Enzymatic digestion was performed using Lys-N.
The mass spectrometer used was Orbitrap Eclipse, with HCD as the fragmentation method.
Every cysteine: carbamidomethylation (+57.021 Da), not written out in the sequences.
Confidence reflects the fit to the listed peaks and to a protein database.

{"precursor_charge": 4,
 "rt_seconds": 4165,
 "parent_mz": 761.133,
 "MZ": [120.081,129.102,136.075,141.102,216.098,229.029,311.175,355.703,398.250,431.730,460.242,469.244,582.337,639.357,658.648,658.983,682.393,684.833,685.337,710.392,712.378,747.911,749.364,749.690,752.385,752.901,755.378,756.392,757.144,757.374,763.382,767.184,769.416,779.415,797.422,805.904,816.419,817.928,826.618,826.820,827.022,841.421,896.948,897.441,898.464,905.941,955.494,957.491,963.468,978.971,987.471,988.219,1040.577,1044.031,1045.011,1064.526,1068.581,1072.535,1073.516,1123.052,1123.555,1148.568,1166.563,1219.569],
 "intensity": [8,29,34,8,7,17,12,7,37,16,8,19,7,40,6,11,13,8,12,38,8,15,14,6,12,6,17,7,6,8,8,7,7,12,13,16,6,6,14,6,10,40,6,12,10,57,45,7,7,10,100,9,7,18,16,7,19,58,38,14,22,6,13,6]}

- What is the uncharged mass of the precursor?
  Applying (m/z − 1.00728) × 4 yields 3040.503 Da.

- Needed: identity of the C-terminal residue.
  It is glycine (G).

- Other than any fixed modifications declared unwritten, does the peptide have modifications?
  Modifications to report: none.

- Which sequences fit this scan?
  RAAVPSGASTGIYEALELRDNDKTRYMG - very strong

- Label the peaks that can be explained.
  - immonium Y, 136.075
- int. SGA, 216.098
- b7-H2O(2+), 311.175
- b8(2+), 355.703
- b4, 398.250
- b11-H2O(2+), 469.244
- b6, 582.337
- b7, 639.357
- y16(3+), 658.648
- y16(3+) isotope, 658.983
- y11(2+), 684.833
- y11(2+) isotope, 685.337
- b8, 710.392
- y12(2+), 749.364
- y6, 755.378
- b9-H2O, 779.415
- b9, 797.422
- y13(2+), 805.904
- y14(2+), 841.421
- y15-H2O(2+), 896.948
- y15-NH3(2+), 897.441
- b10, 898.464
- y15(2+), 905.941
- b11, 955.494
- y16-NH3(2+), 978.971
- y16(2+), 987.471
- a12, 1040.577
- y17(2+), 1044.031
- b12, 1068.581
- y18(2+), 1072.535
- y19(2+), 1123.052
- y19(2+) isotope, 1123.555
- y20(2+), 1166.563

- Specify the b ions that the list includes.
  b4, b6, b7, b8, b9, b10, b11 and b12.